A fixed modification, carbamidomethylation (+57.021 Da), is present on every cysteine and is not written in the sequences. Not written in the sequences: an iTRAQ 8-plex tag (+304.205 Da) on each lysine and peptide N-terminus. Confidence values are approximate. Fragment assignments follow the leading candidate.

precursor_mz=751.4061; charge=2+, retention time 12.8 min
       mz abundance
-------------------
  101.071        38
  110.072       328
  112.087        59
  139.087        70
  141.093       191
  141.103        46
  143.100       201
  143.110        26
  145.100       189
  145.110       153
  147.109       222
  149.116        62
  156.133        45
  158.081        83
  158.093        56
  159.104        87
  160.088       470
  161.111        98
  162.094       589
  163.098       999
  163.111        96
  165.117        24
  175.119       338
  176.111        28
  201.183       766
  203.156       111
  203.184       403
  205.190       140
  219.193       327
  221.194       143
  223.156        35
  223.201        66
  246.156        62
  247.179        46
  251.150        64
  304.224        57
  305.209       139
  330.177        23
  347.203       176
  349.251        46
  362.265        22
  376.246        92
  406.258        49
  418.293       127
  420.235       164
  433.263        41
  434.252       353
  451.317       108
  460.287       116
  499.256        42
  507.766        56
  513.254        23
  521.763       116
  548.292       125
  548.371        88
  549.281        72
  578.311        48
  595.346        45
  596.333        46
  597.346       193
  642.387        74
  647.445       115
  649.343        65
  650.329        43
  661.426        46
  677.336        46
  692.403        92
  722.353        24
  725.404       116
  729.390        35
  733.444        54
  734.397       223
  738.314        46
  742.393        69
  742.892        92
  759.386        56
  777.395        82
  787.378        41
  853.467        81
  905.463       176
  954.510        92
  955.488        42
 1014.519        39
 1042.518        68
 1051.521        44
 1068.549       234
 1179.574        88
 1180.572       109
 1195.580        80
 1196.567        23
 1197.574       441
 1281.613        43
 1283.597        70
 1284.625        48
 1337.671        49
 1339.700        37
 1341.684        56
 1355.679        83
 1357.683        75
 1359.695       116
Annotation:
ion	m/z
y1 +R	175.119
y2 +A	246.156
y3 +T	347.203
y4 +I	460.287
y5 +H	597.346
y6 +Q	725.404
y7 +Q	853.467
y8 +T	954.510
y9 +N	1068.549
b1 +E	434.252
b2 +N	548.292
b3 +T	649.343
b4 +Q	777.395
b5 +Q	905.463
b6 +H	1042.518
b6++	521.763
b7++ +I	578.311
y1-NH3	158.093
y3-NH3	330.177
y9-NH3	1051.521
b4-H2O	759.386
b6-NH3++	513.254
a1	406.258
a6	1014.519
parent-H2O++	742.393
parent-NH3++	742.892
imm(Q)	101.071
imm(H)	110.072
imm(R-NH3)	112.087
Candidates, best first: {"ENTQQHITAR": "very strong, 99%"}
Modified residues: only the fixed ones
Monoisotopic mass: 1500.7952 Da
Precursor error: +1.7 ppm
Bonds covered: 9 of 9
From protein: Cathepsin G (CTSG, P08311)
Position in protein: 83-92
Neutral mass: 1500.798 Da
Residues whose order the peaks leave open: none

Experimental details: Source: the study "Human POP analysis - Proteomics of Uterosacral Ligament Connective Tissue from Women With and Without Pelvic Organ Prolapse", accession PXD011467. The sample derives from Homo sapiens. Sample conditions: material: uterosacral ligament connective tissue. The digesting enzyme was trypsin. Recorded on Q Exactive.